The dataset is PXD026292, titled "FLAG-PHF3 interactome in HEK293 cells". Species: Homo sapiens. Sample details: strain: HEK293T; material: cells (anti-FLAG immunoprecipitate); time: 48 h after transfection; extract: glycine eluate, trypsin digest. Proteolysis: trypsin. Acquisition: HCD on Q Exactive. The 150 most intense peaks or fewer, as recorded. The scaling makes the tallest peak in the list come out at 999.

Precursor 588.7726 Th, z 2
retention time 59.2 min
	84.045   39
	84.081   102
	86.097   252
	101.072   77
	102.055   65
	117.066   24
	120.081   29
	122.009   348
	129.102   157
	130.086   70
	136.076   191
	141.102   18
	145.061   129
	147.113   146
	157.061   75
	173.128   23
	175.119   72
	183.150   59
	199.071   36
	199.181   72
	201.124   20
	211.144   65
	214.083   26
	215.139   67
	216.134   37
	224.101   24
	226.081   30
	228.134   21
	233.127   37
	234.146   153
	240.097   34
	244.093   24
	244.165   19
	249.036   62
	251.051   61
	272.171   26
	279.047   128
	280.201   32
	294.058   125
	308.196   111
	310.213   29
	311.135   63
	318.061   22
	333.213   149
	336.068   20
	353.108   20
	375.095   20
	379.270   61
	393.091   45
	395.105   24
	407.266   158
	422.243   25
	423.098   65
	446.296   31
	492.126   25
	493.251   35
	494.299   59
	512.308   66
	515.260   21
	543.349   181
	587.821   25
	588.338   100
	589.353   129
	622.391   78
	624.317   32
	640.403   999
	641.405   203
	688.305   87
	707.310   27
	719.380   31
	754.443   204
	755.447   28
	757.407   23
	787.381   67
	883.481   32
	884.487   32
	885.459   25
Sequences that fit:
#1 SGC[Methylthio]ENPPIVSK (confident, 99%)
Mods: methylthio (MMTS) blocking on C3 | Molecular formula: C48H81N13O17S2 | Calculated monoisotopic mass: 1175.5315 Da | Backbone bonds with an ion: 9 of 10 | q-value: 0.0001 | Protein match: TOX high mobility group box family member 4 (TOX4, O94842) | Protein positions: 575-585 | Taxon: Homo sapiens | Order not shown by the fragments: S1-G2
Peak identities:
- 640.403: y6
- 86.097: immonium L/I
- 754.443: y7
- 641.405: y6 M+1
- 543.349: y5
- 407.266: internal-PPIV
- 129.102: y1-H2O
- 234.146: y2
- 333.213: y3
- 147.113: y1
- 145.061: b2
- 279.047: internal-C[Methylthio]E
- 294.058: b3
- 308.196: internal-PPI
- 84.081: immonium K-NH3
- 622.391: y6-H2O
- 130.086: y1-NH3
- 102.055: immonium E
- 423.098: b4
- 211.144: internal-PI
- 251.051: internal-C[Methylthio]E-CO
- 494.299: internal-PPIVS
- 183.150: internal-PI-CO
- 393.091: internal-C[Methylthio]EN
- 84.045: immonium E-H2O
- 216.134: y2-H2O
- 883.481: y8
- 884.487: y8 M+1
- 446.296: y4
- 226.081: internal-EN-H2O
- 310.213: internal-PIV
- 755.447: y7 M+1
- 117.066: a2
- 395.105: a4
- 244.093: internal-EN
- 336.068: internal-GC[Methylthio]E